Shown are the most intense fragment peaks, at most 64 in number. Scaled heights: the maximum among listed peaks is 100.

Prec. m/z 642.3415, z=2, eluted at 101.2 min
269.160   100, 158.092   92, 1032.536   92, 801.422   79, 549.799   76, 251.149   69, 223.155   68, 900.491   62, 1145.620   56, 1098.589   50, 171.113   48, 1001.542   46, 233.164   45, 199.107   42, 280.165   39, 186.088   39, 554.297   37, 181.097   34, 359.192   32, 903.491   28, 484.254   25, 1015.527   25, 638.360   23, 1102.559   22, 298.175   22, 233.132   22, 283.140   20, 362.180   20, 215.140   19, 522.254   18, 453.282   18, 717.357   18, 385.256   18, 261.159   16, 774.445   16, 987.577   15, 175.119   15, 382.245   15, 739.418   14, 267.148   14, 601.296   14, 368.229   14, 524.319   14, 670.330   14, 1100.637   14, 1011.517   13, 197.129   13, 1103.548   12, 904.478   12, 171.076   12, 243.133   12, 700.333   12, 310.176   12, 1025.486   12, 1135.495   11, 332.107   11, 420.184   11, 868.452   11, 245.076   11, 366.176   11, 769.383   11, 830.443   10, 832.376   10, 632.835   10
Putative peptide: NAPTVYNAAIHI (high, 99%)
PTMs: none
Formula: C58H90N16O17
Calculated monoisotopic mass: 1282.6670 Da
Mass error: +1.1 ppm
Share of listed intensity explained: 45%
Bond coverage: 9 of 11
Protein match: Cytochrome c peroxidase (cpx, O66533)
Location: 101-112
Organism: Aquifex aeolicus
Precursor neutral mass: 1282.668 Da
Residues whose order the peaks leave open: N1-A2, H11-I12
Peak labels: a2 at 158.092; b2 at 186.088; y2-H2O at 251.149; y2 at 269.160; PTV-H2O internal at 280.165; b3 at 283.140; PTV internal at 298.175; b4-H2O at 366.176; y3 at 382.245; YNAA internal at 420.184; y4 at 453.282; y5 at 524.319; y10^2 at 549.799; y6 at 638.360; y7 at 801.422; y8 at 900.491; y9 at 1001.542; b10 at 1015.527; y10 at 1098.589

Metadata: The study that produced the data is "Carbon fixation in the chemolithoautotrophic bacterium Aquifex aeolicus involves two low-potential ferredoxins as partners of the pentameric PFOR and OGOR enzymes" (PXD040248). Taxon: Aquifex aeolicus. Conditions of this sample: strain: VF5; material: cells; medium: SME mineral medium with thiosulfate under H2/CO2; time: late exponential phase; extract: total protein extract (5% SDS), S-Trap digestion. Peptides were generated by digestion with trypsin. Fragmentation by HCD; spectra measured on Q Exactive.